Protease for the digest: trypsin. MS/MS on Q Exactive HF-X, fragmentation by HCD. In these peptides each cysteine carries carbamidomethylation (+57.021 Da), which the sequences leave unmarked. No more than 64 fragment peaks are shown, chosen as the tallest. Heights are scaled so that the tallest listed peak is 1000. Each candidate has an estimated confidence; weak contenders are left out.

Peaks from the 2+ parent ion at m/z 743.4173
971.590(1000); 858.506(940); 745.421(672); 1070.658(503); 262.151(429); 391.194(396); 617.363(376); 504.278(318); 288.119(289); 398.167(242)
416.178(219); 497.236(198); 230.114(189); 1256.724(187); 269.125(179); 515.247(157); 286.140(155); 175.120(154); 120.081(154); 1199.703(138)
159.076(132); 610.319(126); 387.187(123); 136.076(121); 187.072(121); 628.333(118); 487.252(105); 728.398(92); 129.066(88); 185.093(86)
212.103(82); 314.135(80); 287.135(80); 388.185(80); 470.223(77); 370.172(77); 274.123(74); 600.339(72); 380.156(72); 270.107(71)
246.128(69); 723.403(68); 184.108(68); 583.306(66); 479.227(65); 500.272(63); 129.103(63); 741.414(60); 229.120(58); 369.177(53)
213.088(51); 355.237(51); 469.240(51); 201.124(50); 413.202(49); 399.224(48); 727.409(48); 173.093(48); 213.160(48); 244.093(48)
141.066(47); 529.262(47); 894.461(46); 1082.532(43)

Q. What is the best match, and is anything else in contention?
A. GATGEVLLQLLESR 99%

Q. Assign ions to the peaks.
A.
m/z 971.590: y8
m/z 858.506: y7
m/z 745.421: y6
m/z 1070.658: y9
m/z 262.151: y2
m/z 391.194: y3
m/z 617.363: y5
m/z 504.278: y4
m/z 288.119: int. TGE
m/z 398.167: b5-H2O
m/z 416.178: b5
m/z 497.236: b6-H2O
m/z 230.114: b3
m/z 1256.724: y11
m/z 269.125: b4-H2O
m/z 515.247: b6
m/z 286.140: int. GEV
m/z 175.120: y1
m/z 1199.703: y10
m/z 159.076: int. TG
m/z 610.319: b7-H2O
m/z 387.187: int. TGEV
m/z 187.072: int. GE
m/z 628.333: b7
m/z 487.252: y4-NH3
m/z 728.398: y6-NH3
m/z 129.066: b2
m/z 212.103: b3-H2O
m/z 287.135: b4
m/z 388.185: a5
m/z 600.339: y5-NH3
m/z 270.107: int. TGE-H2O
m/z 723.403: b8-H2O
m/z 741.414: b8
m/z 229.120: int. EV
m/z 355.237: int. LLQ
m/z 201.124: int. EV-CO
m/z 399.224: int. GEVL
m/z 727.409: y6-H2O
m/z 173.093: int. AT
m/z 213.160: int. VL
m/z 141.066: int. TG-H2O

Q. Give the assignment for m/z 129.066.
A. Peak at m/z 129.066, assigned b2: the first 2 residues (GA), charge 1+.

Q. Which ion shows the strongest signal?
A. The peak at m/z 971.590 is the ion y8, which here means the last 8 residues (LLQLLESR), charge 1+.